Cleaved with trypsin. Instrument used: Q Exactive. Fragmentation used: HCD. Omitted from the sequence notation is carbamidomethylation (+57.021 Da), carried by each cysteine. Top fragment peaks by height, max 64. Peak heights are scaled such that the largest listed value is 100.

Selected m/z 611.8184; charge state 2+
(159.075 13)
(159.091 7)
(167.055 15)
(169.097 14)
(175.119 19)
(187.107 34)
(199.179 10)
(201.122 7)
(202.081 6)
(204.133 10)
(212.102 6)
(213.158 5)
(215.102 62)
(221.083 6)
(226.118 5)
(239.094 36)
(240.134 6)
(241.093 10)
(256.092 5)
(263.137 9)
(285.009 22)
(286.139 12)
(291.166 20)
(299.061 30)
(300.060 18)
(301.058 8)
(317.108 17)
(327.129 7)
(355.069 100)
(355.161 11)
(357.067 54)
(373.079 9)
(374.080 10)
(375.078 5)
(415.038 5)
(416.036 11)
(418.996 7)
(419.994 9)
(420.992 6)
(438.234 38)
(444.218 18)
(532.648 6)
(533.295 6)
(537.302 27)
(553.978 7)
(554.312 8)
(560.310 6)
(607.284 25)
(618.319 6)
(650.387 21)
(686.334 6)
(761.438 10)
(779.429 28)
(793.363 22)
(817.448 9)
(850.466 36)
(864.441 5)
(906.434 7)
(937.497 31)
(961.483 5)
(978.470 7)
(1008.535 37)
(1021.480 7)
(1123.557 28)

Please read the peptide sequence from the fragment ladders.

The neutral mass is 1221.622 Da for the 2+ precursor at m/z 611.8184.

From a start of water plus a proton (19.018), the y ions read from the C-terminal end:
y2 204.133: +185.115 = a gap, perhaps G + K
y3 291.166: +87.033 = S
y4 438.234: +147.068 = F
y5 537.302: +99.068 = V
y6 650.387: +113.085 = L/I
y7 779.429: +129.042 = E
y8 850.466: +71.037 = A
y9 937.497: +87.031 = S
y10 1008.535: +71.038 = A
y11 1123.557: +115.022 = D
Subtracting the last y ion from MH+: 99.07 = V

b series, read from the N-terminus, beginning at a proton (1.007):
b2 215.102: +214.095 = a gap, perhaps D + V
b3 286.139: +71.037 = A
b(n) 686.334: +400.195 = unidentified residues

Result: VDASAELVFS{185.115}, incomplete where a mass is shown. Read L as L or I.

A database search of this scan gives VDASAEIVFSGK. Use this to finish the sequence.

185.115: GK, 185.116 by calculation
The whole peptide comes to 1221.624 Da, against 1221.622 measured.

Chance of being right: 99%
Peaks accounted for: a2 at 187.107 | y2 at 204.133 | b2 at 215.102 | b3 at 286.139 | y3 at 291.166 | b4-18 at 355.161 | y4 at 438.234 | y5 at 537.302 | y6 at 650.387 | b7 at 686.334 | y7 at 779.429 | y8 at 850.466 | y9 at 937.497 | y10 at 1008.535 | y11 at 1123.557